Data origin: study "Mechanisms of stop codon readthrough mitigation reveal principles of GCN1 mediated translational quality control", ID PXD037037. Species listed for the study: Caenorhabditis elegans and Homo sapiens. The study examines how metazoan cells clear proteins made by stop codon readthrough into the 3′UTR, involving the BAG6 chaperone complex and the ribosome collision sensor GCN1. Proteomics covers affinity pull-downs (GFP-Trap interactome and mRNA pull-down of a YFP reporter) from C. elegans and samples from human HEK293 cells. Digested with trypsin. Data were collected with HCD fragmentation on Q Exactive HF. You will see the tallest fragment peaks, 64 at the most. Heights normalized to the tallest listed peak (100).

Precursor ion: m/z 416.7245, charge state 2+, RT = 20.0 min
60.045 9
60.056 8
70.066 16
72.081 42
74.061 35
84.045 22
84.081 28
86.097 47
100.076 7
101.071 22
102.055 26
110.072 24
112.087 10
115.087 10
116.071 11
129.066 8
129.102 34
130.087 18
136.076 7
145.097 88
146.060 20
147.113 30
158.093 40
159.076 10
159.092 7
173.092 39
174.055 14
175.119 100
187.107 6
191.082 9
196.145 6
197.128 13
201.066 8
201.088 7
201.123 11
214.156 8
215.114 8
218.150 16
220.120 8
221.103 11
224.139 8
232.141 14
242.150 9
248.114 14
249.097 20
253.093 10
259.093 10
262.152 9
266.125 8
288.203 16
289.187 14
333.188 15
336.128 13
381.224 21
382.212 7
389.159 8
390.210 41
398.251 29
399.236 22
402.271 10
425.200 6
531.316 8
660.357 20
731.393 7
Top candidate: TAEELAAK
Probability correct: 0.99
Chemical formula: C35H61N9O14 | Mass error: +0.8 ppm | Explained intensity: 38% | Bond coverage: 7 of 7 | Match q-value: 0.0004 | From protein: Probable small nuclear ribonucleoprotein Sm D2 (snr-4, Q18786) | Specificity: one end was not made by the enzyme
Explained peaks:
* 147.11 = y1
* 218.15 = y2
* 289.19 = y3
* 402.27 = y4
* 531.32 = y5
* 660.36 = y6
* 731.39 = y7
* 173.09 = b2
* 129.10 = y1-H2O
* 130.09 = y1-NH3
* 201.12 = y2-NH3
* 74.06 = a1
* 145.10 = a2
* 84.05 = imm(E-H2O)
* 84.08 = imm(K-NH3)
* 86.10 = imm(L/I)
* 102.06 = imm(E)